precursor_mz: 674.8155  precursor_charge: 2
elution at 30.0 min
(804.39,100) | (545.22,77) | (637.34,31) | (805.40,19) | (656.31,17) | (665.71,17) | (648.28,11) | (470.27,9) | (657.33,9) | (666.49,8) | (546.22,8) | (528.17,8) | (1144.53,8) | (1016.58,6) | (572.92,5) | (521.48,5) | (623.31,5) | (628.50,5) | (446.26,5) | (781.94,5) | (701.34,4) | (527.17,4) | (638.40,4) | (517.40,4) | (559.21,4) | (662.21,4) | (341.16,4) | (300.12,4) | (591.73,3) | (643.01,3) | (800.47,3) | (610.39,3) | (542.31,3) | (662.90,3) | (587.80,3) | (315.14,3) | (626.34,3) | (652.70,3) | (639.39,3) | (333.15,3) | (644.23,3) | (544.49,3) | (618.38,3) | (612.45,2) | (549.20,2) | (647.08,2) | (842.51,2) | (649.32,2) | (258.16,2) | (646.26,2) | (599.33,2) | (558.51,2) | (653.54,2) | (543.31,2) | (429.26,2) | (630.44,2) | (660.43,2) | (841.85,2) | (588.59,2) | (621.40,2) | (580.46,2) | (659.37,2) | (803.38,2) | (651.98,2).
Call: WPHGAVGVPDQEG
ID confidence: confident, 99%
Could also be: none
Mods: none; Molecular formula: C60H85N17O19; Precursor mass error: -3.2 ppm; Matched intensity: 63%; Cleavages seen: 5 of 12; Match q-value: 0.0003; Measured neutral mass: 1347.616 Da
Identified fragments:
315.14 → y3-H2O
333.15 → y3
527.17 → y5-H2O
528.17 → y5-NH3
545.22 → y5
546.22 → y5 13C
549.20 → b5
626.34 → y6-H2O
637.34 → b12^2
648.28 → b6
649.32 → b6 13C
665.71 → precursor-H2O^2
701.34 → y7
800.47 → y8
804.39 → b8
805.40 → b8 13C
1016.58 → b10

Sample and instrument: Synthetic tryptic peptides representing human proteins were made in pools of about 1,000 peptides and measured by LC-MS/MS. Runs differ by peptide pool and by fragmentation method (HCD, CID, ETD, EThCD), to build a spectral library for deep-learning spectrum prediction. Experimental condition: run type: standard; material: synthetic tryptic peptide pool. Setup: Orbitrap Fusion ETD, CID. Fragment tolerance: 0.5 m/z. Sample: chemically synthesised peptides.